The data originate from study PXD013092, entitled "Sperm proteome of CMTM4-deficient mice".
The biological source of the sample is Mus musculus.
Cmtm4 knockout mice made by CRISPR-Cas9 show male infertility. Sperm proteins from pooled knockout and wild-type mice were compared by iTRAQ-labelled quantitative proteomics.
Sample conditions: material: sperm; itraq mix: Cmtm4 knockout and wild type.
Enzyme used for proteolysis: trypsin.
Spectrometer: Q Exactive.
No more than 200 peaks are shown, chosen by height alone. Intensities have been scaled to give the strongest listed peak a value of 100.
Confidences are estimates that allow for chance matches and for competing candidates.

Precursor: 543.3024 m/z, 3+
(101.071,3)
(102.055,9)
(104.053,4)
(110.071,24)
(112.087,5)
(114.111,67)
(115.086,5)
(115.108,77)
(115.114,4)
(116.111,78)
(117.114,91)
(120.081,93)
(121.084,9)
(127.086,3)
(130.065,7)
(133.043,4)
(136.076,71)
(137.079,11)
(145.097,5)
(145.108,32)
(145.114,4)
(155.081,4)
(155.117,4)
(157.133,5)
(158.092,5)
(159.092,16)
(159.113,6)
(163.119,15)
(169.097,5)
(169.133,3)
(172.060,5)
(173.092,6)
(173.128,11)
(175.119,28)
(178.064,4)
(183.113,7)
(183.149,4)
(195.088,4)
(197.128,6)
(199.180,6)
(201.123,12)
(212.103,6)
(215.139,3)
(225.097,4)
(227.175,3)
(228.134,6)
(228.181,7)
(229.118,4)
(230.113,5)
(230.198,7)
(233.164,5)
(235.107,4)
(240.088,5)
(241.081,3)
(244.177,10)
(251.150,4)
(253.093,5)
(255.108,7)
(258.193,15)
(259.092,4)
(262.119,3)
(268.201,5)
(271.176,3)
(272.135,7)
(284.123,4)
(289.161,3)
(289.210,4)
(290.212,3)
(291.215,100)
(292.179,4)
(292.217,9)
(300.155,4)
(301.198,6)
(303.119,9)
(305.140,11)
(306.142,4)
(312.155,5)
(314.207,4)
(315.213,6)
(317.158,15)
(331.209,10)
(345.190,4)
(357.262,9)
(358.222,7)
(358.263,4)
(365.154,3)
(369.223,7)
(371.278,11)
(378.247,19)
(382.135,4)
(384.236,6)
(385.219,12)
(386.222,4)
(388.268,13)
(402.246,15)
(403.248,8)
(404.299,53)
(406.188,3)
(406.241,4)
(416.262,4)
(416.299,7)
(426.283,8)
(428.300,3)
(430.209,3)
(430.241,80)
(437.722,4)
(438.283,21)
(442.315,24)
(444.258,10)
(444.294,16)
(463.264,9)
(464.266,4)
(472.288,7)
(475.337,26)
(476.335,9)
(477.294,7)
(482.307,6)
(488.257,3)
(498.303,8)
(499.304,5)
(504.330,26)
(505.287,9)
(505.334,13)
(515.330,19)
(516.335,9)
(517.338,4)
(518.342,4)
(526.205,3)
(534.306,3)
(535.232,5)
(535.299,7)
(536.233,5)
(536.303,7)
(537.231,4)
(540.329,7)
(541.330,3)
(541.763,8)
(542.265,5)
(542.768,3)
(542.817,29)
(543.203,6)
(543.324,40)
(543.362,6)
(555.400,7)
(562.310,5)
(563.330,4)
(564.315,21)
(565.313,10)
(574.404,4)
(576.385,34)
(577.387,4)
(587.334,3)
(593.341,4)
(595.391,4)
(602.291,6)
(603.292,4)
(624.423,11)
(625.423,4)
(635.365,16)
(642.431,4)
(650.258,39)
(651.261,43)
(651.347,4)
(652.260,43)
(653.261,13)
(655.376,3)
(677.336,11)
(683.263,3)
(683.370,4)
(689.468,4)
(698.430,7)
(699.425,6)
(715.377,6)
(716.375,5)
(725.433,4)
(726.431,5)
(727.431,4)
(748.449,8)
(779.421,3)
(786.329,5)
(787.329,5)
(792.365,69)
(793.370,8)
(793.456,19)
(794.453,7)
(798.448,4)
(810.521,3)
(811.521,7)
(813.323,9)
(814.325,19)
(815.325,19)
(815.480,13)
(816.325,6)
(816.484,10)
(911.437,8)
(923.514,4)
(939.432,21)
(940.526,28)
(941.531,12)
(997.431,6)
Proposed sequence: (+144.10)-VNFGDDFLTALK(+144.10)
Assignment confidence: 99%
Could also be: none
Modified residues: an iTRAQ 4-plex tag on the N-terminus and an iTRAQ 4-plex tag on K12 | Chemical formula: C70[13C]6H118N16[15N]2O21 | Calculated monoisotopic mass: 1626.8861 Da | Explained intensity: 35% | Bond coverage: 11 of 11 | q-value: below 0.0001 | Protein match: Tubulin-specific chaperone E (Tbce, Q8CIV8) | Protein positions: 75-86 | Protein's organism: Mus musculus | Precursor neutral mass: 1626.885 Da
Identified fragments:
mz,ion
114.111,reporter ion
115.108,reporter ion
115.114,reporter ion
116.111,reporter ion
117.114,reporter ion
120.081,immonium F
121.084,immonium F 13C
145.108,cleaved tag
244.177,b1
291.215,y1
292.217,y1 13C
358.222,b2
404.299,y2
475.337,y3
477.294,a3
488.257,b3-17
505.287,b3
562.310,b4
576.385,y4
577.387,y4 13C
677.336,b5
689.468,y5
792.365,b6
793.370,b6 13C
911.437,a7
939.432,b7